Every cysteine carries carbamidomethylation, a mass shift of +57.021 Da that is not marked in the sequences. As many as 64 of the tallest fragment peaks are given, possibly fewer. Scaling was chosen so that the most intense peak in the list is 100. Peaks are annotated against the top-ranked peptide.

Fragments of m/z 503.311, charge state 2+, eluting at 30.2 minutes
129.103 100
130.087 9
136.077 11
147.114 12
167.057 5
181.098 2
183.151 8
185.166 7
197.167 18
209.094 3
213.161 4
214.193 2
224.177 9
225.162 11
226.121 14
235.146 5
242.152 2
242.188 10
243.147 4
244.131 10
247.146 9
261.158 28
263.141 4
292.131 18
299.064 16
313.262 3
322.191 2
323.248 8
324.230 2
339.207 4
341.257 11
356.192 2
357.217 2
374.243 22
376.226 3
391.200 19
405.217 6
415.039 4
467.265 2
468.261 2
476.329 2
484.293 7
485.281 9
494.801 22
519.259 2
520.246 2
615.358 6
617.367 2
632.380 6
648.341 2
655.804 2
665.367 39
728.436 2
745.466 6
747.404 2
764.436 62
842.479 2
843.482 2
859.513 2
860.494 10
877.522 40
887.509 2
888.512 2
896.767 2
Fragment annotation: y_1+ +K (147.114), y_2+ +N (261.158), y_3+ +L (374.243), y_5+ +YQ (665.367), y_6+ +V (764.436), y_7+ +L (877.522), b_2+ +KL (242.188), b_3+ +V (341.257), b_5+ +YQ (632.380), b_6+ +L (745.466), b_7+ +N (859.513), y_1-H2O+ (129.103), y_1-NH3+ (130.087), y_2-H2O+ (243.147), y_2-NH3+ (244.131), y_3-NH3+ (357.217), y_4-H2O+ (484.293), y_4-NH3+ (485.281), y_5-NH3+ (648.341), y_6-NH3+ (747.404), y_7-NH3+ (860.494), b_2-H2O+ (224.177), b_2-NH3+ (225.162), b_3-H2O+ (323.248), b_3-NH3+ (324.230), b_5-NH3+ (615.358), b_6-NH3+ (728.436), b_7-NH3+ (842.479), a_2+ (214.193), a_3+ (313.262), parent-NH3++ (494.801), int(LV-CO) (185.166), int(LV) (213.161), int(VY-CO) (235.146), int(QL) (242.152), int(VY) (263.141), int(YQ) (292.131), int(QLN) (356.192), int(LVY) (376.226), int(VYQ) (391.200), int(YQL) (405.217), int(YQLN) (519.259), imm(Y) (136.077), b_7-NH3+ iso1 (843.482)
First choice: KLVYQLNK - near certain, 99%
Modifications: none
Molecular formula: C47H80N12O12
Theoretical neutral mass: 1004.6019 Da
Taxon: Homo sapiens
Stretches of unproven order: Y4-Q5

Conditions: The sample was sourced from Homo sapiens. Fragmentation was done with HCD.